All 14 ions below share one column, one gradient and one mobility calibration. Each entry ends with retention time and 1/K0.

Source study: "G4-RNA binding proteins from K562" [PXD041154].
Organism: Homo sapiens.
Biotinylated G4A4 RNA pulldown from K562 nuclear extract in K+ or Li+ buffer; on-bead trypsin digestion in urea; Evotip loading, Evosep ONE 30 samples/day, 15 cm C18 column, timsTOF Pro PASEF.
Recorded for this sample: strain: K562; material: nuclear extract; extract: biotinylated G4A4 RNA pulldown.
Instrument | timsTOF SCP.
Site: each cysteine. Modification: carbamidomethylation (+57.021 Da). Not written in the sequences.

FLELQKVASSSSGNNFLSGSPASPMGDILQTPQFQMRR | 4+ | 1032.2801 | 38.4 min | 0.950
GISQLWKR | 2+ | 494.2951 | 21.1 min | 0.837
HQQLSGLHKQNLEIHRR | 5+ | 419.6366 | 10.3 min | 0.741
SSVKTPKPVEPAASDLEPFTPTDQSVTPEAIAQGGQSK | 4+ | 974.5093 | 27.2 min | 0.912
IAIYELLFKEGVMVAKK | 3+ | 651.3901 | 39.1 min | 0.897
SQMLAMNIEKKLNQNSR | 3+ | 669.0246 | 22.8 min | 0.913
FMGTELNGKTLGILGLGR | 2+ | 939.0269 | 35.4 min | 1.167
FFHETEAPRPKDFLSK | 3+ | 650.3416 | 20.1 min | 0.898
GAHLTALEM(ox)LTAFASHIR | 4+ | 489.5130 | 38.9 min | 0.786
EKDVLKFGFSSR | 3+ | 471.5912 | 21.5 min | 0.782
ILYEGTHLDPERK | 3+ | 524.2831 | 16.2 min | 0.811
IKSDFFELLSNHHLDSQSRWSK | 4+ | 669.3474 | 29.4 min | 0.923
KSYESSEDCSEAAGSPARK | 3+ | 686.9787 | 8.2 min | 0.895
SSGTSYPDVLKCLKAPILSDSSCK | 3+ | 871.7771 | 33.9 min | 0.962